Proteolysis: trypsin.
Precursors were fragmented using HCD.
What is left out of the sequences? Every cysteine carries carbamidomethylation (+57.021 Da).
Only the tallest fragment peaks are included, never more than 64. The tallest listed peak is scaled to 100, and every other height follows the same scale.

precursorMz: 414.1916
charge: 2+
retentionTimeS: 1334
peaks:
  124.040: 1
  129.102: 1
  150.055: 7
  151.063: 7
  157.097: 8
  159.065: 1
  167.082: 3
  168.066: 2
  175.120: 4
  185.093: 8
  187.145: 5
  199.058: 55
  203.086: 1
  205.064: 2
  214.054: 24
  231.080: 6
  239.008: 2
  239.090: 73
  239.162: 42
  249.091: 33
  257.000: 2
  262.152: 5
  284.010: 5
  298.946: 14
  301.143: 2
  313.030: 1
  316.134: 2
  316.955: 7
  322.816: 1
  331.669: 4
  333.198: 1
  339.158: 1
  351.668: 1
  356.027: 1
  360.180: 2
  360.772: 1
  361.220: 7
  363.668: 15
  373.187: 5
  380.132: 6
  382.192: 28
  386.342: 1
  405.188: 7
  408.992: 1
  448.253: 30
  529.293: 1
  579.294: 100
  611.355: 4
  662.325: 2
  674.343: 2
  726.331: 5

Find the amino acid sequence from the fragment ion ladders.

Given a precursor m/z of 414.1916 and a charge of 2+, the neutral mass equals 826.369 Da.

Start at 19.018 (water plus a proton) and follow the y series from the C-terminus:
y1 175.120: +156.102 = R
y2 262.152: +87.032 = S
y3 361.220: +99.068 = V
y4 448.253: +87.033 = S
y5 579.294: +131.041 = M
y6 726.331: +147.037 = M(+15.99)
Mass difference, last y ion to MH+: 101.04 = T

b-ion ladder, read starting at the N-terminus, from a single proton (1.007):
b2 249.091: +248.084 = a mass that would fit M(+15.99) + T
b3 380.132: +131.041 = M

The match is TM(+15.99)MSVSR (calculated mass 826.368 Da).

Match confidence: secure
Peak identities: y1+ (175.12), y2+ (262.15), y3+ (361.22), y4+ (448.25), y5+ (579.29), y6+ (726.33), y6++ (363.67), b2+ (249.09), b3+ (380.13), y6-CH4SO++ (331.67), b2-CH4SO+ (185.09), b2-H2O+ (231.08), b3-CH4SO+ (316.13), prec-CH4SO++ (382.19), prec-H2O++ (405.19)